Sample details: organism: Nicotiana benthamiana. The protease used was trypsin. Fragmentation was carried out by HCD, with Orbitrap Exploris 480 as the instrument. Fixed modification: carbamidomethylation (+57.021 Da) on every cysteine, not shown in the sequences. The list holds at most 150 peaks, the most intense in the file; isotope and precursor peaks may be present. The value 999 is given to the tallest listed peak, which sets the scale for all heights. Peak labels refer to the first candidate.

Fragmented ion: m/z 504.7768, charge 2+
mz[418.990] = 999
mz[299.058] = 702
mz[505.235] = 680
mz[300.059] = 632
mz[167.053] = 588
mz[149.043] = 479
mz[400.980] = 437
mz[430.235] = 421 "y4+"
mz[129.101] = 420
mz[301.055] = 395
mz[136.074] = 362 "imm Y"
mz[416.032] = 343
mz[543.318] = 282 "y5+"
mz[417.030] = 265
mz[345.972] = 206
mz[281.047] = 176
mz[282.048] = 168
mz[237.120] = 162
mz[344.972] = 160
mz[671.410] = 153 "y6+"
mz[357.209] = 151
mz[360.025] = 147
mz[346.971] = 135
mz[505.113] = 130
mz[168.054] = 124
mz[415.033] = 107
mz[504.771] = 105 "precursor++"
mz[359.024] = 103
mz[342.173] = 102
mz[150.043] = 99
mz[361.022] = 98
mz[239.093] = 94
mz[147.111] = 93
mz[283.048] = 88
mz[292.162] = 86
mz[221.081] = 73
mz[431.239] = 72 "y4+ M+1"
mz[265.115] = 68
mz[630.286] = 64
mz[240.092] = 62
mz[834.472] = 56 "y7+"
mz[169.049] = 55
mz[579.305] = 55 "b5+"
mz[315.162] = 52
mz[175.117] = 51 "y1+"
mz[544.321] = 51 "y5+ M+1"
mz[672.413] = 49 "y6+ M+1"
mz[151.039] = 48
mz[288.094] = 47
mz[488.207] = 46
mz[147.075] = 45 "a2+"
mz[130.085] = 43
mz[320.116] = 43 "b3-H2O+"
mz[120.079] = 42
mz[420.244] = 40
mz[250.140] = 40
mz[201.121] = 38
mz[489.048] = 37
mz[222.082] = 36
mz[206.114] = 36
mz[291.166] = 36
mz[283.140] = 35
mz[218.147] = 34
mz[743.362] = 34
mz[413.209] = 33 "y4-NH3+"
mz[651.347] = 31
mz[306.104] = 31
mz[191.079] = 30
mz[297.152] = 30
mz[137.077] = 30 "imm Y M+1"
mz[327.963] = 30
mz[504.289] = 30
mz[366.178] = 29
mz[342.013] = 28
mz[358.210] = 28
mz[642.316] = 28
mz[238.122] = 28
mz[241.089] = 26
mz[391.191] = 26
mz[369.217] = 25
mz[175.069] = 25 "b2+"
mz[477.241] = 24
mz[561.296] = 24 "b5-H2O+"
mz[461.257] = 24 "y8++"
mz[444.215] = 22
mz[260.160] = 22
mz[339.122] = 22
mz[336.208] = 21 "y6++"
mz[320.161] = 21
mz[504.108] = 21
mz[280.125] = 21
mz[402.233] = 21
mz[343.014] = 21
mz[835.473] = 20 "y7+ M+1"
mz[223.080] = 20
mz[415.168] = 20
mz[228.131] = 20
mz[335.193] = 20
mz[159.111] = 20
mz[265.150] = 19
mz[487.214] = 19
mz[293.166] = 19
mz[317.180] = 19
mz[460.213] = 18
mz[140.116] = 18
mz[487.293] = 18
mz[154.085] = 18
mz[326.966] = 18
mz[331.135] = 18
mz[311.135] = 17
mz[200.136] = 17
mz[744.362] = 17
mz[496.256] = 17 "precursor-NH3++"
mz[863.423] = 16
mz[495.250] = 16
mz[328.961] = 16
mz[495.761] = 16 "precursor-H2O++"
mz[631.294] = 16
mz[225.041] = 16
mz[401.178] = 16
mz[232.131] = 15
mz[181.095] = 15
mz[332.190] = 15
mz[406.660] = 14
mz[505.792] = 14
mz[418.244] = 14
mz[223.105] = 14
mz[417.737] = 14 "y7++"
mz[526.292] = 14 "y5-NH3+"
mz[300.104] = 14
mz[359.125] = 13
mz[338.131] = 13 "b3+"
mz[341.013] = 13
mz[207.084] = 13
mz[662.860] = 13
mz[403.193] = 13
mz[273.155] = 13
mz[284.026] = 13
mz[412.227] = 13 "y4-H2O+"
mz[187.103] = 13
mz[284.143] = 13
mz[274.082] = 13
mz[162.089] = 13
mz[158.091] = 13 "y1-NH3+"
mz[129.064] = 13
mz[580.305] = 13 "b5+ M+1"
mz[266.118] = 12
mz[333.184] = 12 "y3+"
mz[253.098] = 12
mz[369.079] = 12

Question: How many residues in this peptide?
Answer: 9 amino acid residues.

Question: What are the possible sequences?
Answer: SSYKLPSAR
ID confidence: secure, 99%

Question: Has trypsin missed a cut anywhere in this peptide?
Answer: 1 (after K4).

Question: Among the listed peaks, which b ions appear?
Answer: b2, b3 and b5.

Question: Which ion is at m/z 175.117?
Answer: Ion y1+ is the peak at m/z 175.117: the last residue (R), charge 1+.

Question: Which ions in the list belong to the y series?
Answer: y1, y3, y4, y5, y6, y7 and y8.